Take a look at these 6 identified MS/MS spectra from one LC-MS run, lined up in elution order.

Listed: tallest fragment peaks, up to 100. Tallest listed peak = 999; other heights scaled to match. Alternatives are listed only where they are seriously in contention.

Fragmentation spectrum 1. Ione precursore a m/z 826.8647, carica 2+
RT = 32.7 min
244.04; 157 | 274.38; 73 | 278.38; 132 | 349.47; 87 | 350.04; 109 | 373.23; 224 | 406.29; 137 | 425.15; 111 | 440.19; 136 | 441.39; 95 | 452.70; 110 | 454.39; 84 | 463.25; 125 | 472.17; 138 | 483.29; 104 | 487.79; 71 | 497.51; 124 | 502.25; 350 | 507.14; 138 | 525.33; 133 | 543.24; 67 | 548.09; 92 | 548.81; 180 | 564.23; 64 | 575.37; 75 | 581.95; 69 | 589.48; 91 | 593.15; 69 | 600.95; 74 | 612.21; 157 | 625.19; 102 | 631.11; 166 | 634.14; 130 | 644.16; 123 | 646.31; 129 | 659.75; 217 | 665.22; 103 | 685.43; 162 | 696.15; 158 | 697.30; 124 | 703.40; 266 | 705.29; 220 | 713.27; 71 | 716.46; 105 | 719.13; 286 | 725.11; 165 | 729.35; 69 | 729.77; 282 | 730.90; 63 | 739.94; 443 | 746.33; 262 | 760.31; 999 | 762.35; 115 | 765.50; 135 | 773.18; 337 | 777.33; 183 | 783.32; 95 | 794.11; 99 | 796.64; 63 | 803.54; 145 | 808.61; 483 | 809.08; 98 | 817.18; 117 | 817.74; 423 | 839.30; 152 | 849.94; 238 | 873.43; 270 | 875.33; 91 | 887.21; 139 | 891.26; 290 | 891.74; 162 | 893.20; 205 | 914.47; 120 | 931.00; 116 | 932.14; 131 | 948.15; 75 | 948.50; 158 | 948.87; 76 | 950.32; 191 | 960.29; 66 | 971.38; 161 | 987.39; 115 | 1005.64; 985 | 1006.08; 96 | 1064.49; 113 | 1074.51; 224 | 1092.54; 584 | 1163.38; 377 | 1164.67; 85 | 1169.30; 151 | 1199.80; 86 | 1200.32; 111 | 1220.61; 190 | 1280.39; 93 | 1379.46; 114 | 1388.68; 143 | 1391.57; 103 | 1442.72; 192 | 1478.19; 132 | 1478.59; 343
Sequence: SSSGGGGASGGMGGGSEVVR [near certain, 99%]
Bond coverage: 16 of 19; Protein: Poly [ADP-ribose] polymerase (AB1Y20_013273, A0AB34INT3); Species: Prymnesium parvum
Assignments:
244.04  b3-H2O
274.38  y2
373.23  y3
472.17  b7-H2O
502.25  y4
543.24  b8-H2O
589.48  y5
646.31  y6
685.43  y7-H2O
703.40  y7
705.29  b10
739.94  y18++
760.31  y8
762.35  b11
783.32  y19++
817.74  precursor-H2O++
873.43  y9-H2O
875.33  b12-H2O
891.26  y9
893.20  b12
948.50  y10
950.32  b13
987.39  y11-H2O
1005.64  y11
1064.49  b15
1074.51  y12-H2O
1092.54  y12
1163.38  y13
1220.61  y14
1280.39  b17
1379.46  b18
1391.57  y17
1478.59  y18

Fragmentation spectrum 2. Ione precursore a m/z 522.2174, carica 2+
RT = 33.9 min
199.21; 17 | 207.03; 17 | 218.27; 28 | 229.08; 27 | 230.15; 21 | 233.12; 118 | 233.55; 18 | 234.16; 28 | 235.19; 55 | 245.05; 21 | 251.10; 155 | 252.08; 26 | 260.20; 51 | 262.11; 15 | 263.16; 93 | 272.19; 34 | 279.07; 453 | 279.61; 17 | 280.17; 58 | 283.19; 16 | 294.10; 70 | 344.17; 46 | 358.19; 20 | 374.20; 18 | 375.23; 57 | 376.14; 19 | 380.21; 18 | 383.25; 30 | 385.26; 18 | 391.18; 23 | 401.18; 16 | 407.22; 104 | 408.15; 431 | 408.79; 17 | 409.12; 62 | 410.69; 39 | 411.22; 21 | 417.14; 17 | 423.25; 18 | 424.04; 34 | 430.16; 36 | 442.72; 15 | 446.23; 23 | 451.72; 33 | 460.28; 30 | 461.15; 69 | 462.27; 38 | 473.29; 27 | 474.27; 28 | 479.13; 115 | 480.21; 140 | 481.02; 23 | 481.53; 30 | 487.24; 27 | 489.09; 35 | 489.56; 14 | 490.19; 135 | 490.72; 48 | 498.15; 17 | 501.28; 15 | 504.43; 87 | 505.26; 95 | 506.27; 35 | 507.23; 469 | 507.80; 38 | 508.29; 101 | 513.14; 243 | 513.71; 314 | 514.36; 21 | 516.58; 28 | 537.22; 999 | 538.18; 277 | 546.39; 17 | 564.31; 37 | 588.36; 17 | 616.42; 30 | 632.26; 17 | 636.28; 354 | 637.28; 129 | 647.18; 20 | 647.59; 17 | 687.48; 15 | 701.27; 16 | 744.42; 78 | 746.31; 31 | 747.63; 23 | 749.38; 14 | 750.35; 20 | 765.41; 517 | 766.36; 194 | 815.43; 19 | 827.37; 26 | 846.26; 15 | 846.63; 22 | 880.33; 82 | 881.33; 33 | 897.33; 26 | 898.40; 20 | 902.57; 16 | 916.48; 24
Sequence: YDEVGGEM[+15.9949]K [near certain, 99%]
Bond coverage: 7 of 8; Protein: Tr-type G domain-containing protein (AB1Y20_019518, A0AB34JRC3); Species: Prymnesium parvum
Assignments:
251.10  a2
279.07  b2
294.10  y2
408.15  b3
480.21  y4
481.02  y4 M+1
489.09  b4-H2O
490.19  b4-NH3
507.23  b4
513.14  precursor-H2O++
537.22  y5
538.18  y5 M+1
564.31  b5
636.28  y6
637.28  y6 M+1
750.35  b7
765.41  y7
766.36  y7 M+1
880.33  y8
881.33  y8 M+1
897.33  b8

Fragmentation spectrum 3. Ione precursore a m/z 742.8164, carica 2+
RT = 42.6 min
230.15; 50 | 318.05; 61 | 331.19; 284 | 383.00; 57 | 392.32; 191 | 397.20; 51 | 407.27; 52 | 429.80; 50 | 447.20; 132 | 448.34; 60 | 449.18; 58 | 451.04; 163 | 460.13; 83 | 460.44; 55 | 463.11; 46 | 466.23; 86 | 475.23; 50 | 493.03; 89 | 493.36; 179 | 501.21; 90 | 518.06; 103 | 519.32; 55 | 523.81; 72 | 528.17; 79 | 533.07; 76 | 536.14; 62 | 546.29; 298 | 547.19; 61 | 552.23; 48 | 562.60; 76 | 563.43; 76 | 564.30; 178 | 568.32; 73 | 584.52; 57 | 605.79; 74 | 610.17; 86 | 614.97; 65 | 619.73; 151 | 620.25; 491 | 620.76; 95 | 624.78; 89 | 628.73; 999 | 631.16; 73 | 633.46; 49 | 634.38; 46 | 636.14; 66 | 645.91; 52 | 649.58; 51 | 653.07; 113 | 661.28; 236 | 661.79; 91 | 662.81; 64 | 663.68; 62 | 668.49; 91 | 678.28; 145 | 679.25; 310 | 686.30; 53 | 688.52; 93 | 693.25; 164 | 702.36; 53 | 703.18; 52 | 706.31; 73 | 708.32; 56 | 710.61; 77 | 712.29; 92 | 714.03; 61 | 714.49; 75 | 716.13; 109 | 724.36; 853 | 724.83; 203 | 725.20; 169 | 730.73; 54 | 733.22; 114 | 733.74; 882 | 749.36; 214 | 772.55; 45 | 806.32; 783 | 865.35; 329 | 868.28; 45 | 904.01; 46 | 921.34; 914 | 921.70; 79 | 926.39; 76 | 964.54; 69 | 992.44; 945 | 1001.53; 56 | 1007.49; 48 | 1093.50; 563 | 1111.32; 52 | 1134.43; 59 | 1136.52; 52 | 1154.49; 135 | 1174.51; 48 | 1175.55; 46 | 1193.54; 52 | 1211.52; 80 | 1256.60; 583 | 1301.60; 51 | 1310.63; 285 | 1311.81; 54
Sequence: VEYTADGEC[+57.0215]EGVR [near certain, 99%]
Bond coverage: 12 of 12; Protein: Rab GDP dissociation inhibitor (AB1Y20_017789, A0AB34JPE9); Species: Prymnesium parvum
Assignments:
331.19  y3
392.32  b3
460.13  y4
475.23  b4-H2O
493.36  b4
546.29  b5-H2O
547.19  b5-H2O M+1
564.30  b5
620.25  y5
628.73  y11++
661.28  b6-H2O
679.25  b6
693.25  y12++
733.74  precursor-H2O++
749.36  y6
806.32  y7
865.35  b8
921.34  y8
992.44  y9
1007.49  b9-H2O
1093.50  y10
1136.52  b10-H2O
1154.49  b10
1193.54  b11-H2O
1211.52  b11
1256.60  y11
1310.63  b12
1311.81  b12 M+1

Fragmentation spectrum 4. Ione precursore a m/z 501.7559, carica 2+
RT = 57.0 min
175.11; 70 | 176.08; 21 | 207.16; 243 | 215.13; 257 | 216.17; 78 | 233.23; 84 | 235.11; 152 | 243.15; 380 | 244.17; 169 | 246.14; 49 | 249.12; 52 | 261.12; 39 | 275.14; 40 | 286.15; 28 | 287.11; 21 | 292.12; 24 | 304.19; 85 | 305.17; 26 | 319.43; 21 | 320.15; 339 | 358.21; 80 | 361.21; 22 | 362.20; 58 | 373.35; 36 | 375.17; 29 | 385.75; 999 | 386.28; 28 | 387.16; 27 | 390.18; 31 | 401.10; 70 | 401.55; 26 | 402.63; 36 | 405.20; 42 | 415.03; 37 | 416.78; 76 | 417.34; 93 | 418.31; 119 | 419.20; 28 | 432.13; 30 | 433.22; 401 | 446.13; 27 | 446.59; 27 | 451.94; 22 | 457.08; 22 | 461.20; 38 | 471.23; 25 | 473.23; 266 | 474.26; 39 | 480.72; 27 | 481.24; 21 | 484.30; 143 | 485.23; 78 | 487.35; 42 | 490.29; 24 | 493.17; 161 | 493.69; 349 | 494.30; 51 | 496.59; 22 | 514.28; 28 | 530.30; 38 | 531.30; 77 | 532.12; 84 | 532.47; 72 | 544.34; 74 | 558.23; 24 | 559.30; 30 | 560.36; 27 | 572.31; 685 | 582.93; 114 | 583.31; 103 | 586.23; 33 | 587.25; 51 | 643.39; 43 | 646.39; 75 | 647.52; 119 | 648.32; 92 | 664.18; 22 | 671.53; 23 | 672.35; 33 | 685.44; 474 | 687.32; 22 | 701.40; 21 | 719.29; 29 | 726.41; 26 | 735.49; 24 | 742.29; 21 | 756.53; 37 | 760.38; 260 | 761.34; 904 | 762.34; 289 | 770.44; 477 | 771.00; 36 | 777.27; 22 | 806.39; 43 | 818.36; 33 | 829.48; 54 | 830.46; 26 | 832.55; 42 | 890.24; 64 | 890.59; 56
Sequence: LEDDLIER [very likely, 90%]
Bond coverage: 6 of 7; Protein: Hydroxymethylglutaryl-CoA synthase (AB1Y20_010897, A0AB34IQK4); Species: Prymnesium parvum
Assignments:
175.11  y1
215.13  a2
243.15  b2
286.15  y2-H2O
304.19  y2
358.21  b3
417.34  y3
473.23  b4
474.26  b4 M+1
493.69  precursor-NH3++
530.30  y4
586.23  b5
760.38  y6

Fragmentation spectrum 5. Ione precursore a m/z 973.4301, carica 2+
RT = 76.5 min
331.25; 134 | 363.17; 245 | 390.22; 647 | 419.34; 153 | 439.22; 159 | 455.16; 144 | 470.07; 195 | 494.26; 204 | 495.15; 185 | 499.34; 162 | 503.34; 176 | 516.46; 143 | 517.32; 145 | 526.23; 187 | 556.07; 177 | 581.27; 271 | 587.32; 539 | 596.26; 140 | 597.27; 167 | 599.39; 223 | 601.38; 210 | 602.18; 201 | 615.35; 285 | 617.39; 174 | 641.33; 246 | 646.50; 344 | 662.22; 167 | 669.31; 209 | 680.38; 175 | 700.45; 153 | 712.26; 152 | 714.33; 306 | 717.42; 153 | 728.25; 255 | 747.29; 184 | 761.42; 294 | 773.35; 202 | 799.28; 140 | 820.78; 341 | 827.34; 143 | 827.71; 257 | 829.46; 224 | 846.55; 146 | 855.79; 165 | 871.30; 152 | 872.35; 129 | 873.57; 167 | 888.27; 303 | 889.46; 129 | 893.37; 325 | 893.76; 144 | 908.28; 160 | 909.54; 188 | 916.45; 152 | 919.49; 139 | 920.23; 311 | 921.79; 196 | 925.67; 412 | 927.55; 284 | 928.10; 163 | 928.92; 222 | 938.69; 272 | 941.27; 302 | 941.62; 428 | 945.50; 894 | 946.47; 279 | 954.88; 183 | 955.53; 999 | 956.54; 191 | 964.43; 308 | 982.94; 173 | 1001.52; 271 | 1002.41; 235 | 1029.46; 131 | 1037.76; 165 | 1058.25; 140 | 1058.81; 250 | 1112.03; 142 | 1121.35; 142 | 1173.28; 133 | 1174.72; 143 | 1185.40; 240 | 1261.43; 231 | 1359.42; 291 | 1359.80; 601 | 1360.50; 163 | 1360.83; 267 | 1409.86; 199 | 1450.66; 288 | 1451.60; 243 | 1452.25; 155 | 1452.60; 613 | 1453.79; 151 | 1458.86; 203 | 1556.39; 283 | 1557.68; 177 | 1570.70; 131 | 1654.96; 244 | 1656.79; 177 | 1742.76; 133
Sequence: DGGEEVGEDLGGGGDVIGEGK [near certain, 99%]
Bond coverage: 8 of 20; Protein: K Homology domain-containing protein (AB1Y20_023539, A0AB34JE13); Species: Prymnesium parvum
Assignments:
390.22  y4
470.07  b5-H2O
503.34  y5
587.32  b6
680.38  y15++
700.45  y7-NH3
717.42  y7
773.35  b8
888.27  b9 or y10
945.50  y11
946.47  y11 M+1
964.43  precursor-H2O++
1001.52  b10
1359.80  y15
1458.86  y16
1570.70  y17-NH3
1742.76  b19

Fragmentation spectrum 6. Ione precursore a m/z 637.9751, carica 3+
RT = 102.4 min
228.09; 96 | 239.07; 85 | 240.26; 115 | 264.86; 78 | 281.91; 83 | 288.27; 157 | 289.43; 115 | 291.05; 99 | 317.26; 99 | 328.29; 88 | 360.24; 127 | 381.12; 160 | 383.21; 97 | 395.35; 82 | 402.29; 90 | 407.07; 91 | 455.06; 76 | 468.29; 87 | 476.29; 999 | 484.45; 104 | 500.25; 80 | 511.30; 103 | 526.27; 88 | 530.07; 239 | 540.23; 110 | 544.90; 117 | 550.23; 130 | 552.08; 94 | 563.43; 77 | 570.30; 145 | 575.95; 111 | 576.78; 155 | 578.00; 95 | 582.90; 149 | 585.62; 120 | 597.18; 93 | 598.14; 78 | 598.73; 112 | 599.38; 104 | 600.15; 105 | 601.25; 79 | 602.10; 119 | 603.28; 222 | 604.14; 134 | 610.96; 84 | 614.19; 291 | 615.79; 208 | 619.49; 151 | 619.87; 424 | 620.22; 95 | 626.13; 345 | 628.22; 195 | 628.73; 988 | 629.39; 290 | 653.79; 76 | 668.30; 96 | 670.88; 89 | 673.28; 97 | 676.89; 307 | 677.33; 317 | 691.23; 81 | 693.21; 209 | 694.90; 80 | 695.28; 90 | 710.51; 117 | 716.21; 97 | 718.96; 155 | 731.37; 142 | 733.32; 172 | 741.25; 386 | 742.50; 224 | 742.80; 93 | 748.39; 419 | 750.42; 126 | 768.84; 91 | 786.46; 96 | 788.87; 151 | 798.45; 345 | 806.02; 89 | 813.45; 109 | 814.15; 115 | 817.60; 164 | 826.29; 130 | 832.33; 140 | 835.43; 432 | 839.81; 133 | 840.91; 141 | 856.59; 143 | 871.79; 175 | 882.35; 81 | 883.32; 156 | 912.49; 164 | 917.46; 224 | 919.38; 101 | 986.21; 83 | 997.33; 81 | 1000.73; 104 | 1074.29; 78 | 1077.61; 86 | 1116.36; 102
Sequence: NQGESLLSTFSGSQPFGR [very likely, 90%]
Bond coverage: 5 of 17; Protein: Uncharacterized protein (AB1Y20_013583, A0AB34IFI7); Species: Prymnesium parvum
Assignments:
476.29  y4
582.90  b11++
629.39  b6
718.96  b14++
731.37  y7-NH3
748.39  y7
835.43  y8
840.91  b16++
912.49  b9-H2O
1077.61  b10

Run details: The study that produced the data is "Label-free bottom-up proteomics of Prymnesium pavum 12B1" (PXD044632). Organism of origin: Prymnesium parvum. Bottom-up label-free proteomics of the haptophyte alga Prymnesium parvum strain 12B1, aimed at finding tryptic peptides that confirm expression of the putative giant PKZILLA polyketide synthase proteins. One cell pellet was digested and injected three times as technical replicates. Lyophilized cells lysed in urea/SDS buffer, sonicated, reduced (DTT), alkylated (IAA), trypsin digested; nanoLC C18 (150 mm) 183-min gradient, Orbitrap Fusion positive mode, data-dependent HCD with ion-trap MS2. Sample details: strain: 12B1; material: lyophilized cell pellet; extract: tryptic peptides (urea/SDS lysate). Digested with trypsin. Spectra from Orbitrap Fusion, fragmentation method CID. Fragment tolerance: 0.5 m/z.